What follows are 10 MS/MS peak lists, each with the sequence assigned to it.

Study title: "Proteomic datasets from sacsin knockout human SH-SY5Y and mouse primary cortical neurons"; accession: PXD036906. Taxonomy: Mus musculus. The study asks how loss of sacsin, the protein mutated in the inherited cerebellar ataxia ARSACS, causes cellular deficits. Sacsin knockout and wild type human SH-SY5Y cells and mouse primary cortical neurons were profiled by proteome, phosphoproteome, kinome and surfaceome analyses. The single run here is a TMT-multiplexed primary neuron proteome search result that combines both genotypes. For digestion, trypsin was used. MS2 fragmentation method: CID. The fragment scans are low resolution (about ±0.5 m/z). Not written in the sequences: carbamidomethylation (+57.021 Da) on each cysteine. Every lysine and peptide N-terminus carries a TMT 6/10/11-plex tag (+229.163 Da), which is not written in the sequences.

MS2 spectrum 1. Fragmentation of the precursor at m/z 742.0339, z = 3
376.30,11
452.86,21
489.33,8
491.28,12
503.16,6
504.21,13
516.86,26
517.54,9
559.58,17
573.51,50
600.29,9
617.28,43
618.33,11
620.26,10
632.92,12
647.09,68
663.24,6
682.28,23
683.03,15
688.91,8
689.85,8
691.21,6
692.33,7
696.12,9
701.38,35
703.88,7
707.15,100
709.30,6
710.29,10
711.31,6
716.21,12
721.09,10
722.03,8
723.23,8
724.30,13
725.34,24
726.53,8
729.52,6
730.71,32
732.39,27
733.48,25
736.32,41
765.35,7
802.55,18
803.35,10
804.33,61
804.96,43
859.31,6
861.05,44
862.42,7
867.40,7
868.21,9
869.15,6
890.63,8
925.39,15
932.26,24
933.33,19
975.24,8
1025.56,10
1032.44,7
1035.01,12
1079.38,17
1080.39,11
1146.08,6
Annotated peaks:
- 489.33: y5
- 617.28: y6 +Q
- 732.39: y7 +D
- 861.05: y8 +E
- 932.26: y9 +A
- 1079.38: y10 +F
- 725.34: y13(2+) +EQL
- 452.86: b5(2+)
- 1032.44: b6 +Q
- 516.86: b6(2+)
- 573.51: b7(2+) +L
- 647.09: b8(2+) +F
- 682.28: b9(2+) +A
- 804.33: b11(2+) +ED
- 868.21: b12(2+) +Q
- 925.39: b14(2+) +GG
- 975.24: b15(2+) +V
- 1025.56: b16(2+) +T
- 600.29: y6-NH3
- 859.31: b12-H2O(2+)
- 736.32: prec-H2O(3+)
- 618.33: y6 13C
- 1080.39: y10 13C
Peptide candidates: {"REEMEQLFAEDQGGVTR": "99%"}
Mods: only the fixed ones; Monoisotopic mass: 2223.0793 Da

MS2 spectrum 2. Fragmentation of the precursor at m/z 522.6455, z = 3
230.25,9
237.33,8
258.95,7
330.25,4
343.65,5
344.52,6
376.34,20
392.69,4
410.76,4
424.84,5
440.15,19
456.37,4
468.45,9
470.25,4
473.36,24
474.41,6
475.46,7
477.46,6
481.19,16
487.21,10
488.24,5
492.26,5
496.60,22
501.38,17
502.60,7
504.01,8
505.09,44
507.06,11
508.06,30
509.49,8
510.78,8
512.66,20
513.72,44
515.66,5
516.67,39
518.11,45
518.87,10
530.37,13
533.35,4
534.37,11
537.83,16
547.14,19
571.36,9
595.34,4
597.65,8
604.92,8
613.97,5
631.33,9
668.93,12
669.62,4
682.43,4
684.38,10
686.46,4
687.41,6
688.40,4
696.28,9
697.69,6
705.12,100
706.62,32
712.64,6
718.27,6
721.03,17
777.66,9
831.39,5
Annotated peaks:
- 376.34: y1 +K
- 473.36: y2 +P
- 530.37: y3 +G
- 631.33: y4 +T
- 595.34: y9(2+)
- 533.35: b2 +FR
- 468.45: b6(2+)
- 456.37: y2-NH3
- 684.38: b4-NH3
- 516.67: prec-H2O(3+)
- 474.41: y2 13C
Peptide candidates: {"FRPAFSTGPK": "99%"}
Mods: only the fixed ones; Monoisotopic mass: 1564.9131 Da

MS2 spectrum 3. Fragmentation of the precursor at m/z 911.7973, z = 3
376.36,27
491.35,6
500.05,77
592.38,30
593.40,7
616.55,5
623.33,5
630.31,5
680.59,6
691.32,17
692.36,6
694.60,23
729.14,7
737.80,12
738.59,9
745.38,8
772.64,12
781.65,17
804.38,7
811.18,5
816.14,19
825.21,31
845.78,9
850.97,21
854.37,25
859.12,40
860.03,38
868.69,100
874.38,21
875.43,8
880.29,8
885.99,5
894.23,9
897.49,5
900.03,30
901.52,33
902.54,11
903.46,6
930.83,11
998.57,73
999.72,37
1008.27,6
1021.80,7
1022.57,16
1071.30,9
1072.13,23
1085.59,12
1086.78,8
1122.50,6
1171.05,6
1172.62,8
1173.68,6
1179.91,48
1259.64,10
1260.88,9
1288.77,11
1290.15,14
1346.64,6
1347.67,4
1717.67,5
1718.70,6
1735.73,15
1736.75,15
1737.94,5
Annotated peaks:
- 376.36: y1 +K
- 491.35: y2 +D
- 592.38: y3 +T
- 691.32: y4 +V
- 804.38: y5 +L
- 901.52: y6 +P
- 998.57: y7 +P
- 500.05: y7(2+)
- 1085.59: y8 +S
- 1172.62: y9 +S
- 1346.64: y11 +SS
- 930.83: y15(2+)
- 745.38: b4
- 874.38: b5 +E
- 694.60: b9(2+)
- 781.65: b11(2+) +SS
- 825.21: b12(2+) +S
- 1735.73: b13 +S
- 868.69: b13(2+)
- 1071.30: b17(2+)
- 1122.50: b18(2+) +T
- 1179.91: b19(2+) +D
- 1717.67: b13-H2O
- 1718.70: b13-NH3
- 737.80: b10(2+) or y12(2+)
- 1259.64: y10 or b8
- 593.40: y3 13C
- 692.36: y4 13C
- 875.43: b5 13C
- 902.54: y6 13C
- 999.72: y7 13C
- 1086.78: y8 13C
- 1173.68: y9 13C
- 1347.67: y11 13C
- 1736.75: b13 13C
Peptide candidates: {"TREEEPCQQSSSSPPLVTDK": "99%"}
Mods: only the fixed ones; Monoisotopic mass: 2732.3693 Da

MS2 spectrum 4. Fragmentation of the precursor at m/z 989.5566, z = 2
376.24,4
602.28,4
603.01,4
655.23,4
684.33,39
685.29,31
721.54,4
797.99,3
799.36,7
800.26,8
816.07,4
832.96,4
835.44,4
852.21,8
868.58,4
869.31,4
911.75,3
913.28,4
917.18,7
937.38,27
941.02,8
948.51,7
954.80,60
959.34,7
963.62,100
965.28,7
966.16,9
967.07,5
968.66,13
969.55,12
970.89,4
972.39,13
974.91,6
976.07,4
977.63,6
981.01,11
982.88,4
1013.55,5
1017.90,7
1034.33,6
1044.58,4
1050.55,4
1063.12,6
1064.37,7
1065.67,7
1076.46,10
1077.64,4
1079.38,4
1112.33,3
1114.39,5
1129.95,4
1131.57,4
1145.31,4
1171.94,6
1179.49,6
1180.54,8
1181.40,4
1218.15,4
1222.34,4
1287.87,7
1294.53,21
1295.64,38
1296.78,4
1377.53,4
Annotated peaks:
- 684.33: y6
- 799.36: y7 +D
- 1013.55: y9 +VD
- 602.28: b4
- 852.21: b6 +SY
- 965.28: b7 +L
- 1064.37: b8 +V
- 1179.49: b9 +D
- 1294.53: b10 +D
- 937.38: a7
Peptide candidates: {"TTGLSYLVDDPLLSVR": "90%"}
Mods: only the fixed ones; Monoisotopic mass: 1977.0985 Da

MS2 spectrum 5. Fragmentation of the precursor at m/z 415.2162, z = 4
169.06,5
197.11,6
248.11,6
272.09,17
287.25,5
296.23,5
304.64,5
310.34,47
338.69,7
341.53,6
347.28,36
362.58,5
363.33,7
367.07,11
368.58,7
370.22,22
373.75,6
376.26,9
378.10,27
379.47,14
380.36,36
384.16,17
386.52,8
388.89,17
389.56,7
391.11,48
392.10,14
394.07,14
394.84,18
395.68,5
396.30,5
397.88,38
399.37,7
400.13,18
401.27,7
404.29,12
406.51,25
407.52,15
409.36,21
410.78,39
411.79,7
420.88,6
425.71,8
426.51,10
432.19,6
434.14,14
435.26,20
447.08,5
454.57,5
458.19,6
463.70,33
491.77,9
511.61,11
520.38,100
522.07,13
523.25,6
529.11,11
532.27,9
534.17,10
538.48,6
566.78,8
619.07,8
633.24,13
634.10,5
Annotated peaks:
- 391.11: y3 +SER
- 522.07: y4 +M
- 310.34: y5(2+) +P
- 338.69: y6(2+) +G
- 463.70: y8(2+) +HL
- 532.27: y9(2+) +H
- 384.16: b2 +GP
- 435.26: b6(2+)
- 491.77: b7(2+) +L
- 520.38: b8(2+) +G
- 347.28: b8(3+)
- 410.78: prec-H2O(4+)
- 392.10: y3 13C
- 523.25: y4 13C
Peptide candidates: {"GPPNHHLGPMSER": "99%"}
Mods: only the fixed ones; Monoisotopic mass: 1656.8357 Da

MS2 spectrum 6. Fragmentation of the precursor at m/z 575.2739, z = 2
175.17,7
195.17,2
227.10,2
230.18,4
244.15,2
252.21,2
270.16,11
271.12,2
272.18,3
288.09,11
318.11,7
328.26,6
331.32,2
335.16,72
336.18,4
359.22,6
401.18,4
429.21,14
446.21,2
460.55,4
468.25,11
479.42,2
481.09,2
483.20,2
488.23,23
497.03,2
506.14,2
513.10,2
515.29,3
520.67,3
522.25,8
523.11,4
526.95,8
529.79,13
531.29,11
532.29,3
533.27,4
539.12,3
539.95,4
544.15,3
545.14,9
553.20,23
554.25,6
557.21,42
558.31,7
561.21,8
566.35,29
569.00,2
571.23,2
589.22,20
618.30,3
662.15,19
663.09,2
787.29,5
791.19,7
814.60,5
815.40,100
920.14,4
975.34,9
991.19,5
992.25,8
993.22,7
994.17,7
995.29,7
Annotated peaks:
- 175.17: y1 +R
- 335.16: y2 +C
- 662.15: y5 +TPE
- 359.22: b1 +E
- 488.23: b2 +E
- 589.22: b3 +T
- 815.40: b5 +PE
- 975.34: b6 +C
- 318.11: y2-NH3
- 544.15: y4-NH3
- 571.23: b3-H2O
- 566.35: prec-H2O(2+)
- 663.09: y5 13C
Peptide candidates: {"EETPECR": "95%"}
Mods: only the fixed ones; Monoisotopic mass: 1148.5335 Da

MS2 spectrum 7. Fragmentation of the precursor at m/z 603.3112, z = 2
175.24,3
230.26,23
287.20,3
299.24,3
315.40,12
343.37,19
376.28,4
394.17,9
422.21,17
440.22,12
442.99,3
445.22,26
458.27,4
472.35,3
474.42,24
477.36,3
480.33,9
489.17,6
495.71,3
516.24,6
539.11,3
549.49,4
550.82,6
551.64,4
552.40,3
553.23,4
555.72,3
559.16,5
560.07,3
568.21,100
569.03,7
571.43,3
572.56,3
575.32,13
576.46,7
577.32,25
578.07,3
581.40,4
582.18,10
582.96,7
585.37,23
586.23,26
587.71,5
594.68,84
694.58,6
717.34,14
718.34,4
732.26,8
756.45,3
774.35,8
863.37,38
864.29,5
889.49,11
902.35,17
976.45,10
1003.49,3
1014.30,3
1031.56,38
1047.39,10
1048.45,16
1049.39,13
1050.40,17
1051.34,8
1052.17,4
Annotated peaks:
- 175.24: y1 +R
- 489.17: y4 +GQE
- 732.26: y6 +EN
- 863.37: y7 +M
- 343.37: b1 +I
- 474.42: b2 +M
- 717.34: b4 +EN
- 774.35: b5 +G
- 902.35: b6 +Q
- 1031.56: b7 +E
- 287.20: y2-NH3
- 585.37: b3-H2O
- 756.45: b5-H2O
- 315.40: a1
- 575.32: a3
- 1003.49: a7
- 594.68: prec-H2O(2+)
- 718.34: b4 13C
- 864.29: y7 13C
Peptide candidates: {"IMENGQER": "98%"}
Mods: only the fixed ones; Monoisotopic mass: 1204.6073 Da

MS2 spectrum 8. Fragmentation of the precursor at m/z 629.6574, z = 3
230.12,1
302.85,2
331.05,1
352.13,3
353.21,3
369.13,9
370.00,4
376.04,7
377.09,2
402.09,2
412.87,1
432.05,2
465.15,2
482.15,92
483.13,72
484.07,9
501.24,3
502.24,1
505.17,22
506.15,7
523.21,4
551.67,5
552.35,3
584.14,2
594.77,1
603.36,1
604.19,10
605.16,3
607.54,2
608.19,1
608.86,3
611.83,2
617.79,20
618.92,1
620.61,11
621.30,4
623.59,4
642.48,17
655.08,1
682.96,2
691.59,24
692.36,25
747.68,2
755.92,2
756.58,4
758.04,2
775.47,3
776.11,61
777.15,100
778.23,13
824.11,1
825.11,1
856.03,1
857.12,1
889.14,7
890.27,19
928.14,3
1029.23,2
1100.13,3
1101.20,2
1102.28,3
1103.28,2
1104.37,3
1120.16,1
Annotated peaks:
- 376.04: y1 +K
- 505.17: y2 +E
- 604.19: y3 +V
- 432.05: b2 +TT
- 482.15: b7(2+)
- 642.48: b10(2+) +TGY
- 691.59: b11(2+) +V
- 523.21: b8-H2O(2+)
- 1102.28: b9-H2O
- 551.67: b9-H2O(2+)
- 501.24: a3
- 623.59: prec-H2O(3+)
- 377.09: y1 13C
- 506.15: y2 13C
- 605.16: y3 13C
- 1103.28: b9-H2O 13C
Peptide candidates: {"TTPECGSTGYVEK": "90%"}
Mods: only the fixed ones; Monoisotopic mass: 1885.9497 Da

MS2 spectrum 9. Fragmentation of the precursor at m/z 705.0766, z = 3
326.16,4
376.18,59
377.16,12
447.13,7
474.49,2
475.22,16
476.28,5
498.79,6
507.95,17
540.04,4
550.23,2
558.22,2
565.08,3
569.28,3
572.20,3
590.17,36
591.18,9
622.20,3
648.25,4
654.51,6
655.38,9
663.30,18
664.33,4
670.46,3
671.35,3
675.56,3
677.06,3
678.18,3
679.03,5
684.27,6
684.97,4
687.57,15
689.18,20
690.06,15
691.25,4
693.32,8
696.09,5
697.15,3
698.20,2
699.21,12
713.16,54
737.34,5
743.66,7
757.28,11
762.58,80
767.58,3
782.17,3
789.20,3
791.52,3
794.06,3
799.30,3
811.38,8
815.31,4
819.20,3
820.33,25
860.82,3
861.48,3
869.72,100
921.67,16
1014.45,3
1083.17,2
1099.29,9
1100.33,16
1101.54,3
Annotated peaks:
- 376.18: y1 +K
- 475.22: y2 +V
- 590.17: y3 +D
- 689.18: y4 +V
- 1014.45: y7 +PEV
- 507.95: y7(2+)
- 622.20: y9(2+) +DN
- 569.28: b3 +LLL
- 799.30: b5 +ET
- 1099.29: b8 +ADN
- 663.30: b10(2+) +PE
- 713.16: b11(2+) +V
- 762.58: b12(2+) +V
- 869.72: b14(2+) +DV
- 572.20: y3-H2O
- 671.35: y4-H2O
- 820.33: y13-H2O(2+) or b13(2+)
- 377.16: y1 13C
- 476.28: y2 13C
- 591.18: y3 13C
Peptide candidates: {"LLLETADNPEVVDVK": "99%"}
Mods: only the fixed ones; Monoisotopic mass: 2112.2084 Da

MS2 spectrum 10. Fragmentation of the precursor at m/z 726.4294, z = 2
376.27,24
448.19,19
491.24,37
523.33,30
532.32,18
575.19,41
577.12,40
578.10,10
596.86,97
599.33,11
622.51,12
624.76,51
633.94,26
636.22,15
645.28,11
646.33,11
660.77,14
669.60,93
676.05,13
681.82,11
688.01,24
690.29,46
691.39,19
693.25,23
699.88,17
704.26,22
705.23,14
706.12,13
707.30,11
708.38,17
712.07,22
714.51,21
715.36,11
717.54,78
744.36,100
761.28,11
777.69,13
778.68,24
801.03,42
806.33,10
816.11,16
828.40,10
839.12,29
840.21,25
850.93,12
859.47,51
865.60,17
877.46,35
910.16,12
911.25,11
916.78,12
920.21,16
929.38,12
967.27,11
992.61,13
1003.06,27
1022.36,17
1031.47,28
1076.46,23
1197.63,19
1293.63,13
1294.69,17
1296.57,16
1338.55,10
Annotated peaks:
- 376.27: y1 +K
- 523.33: y2 +F
- 636.22: y3 +L
- 877.46: y5 +IQ
- 992.61: y6 +D
- 575.19: b3 +TED
- 929.38: b6 +IQL
- 1076.46: b7 +F
- 717.54: prec-H2O(2+)
Peptide candidates: {"TEDIQLFK": "99%"}
Mods: only the fixed ones; Monoisotopic mass: 1450.8437 Da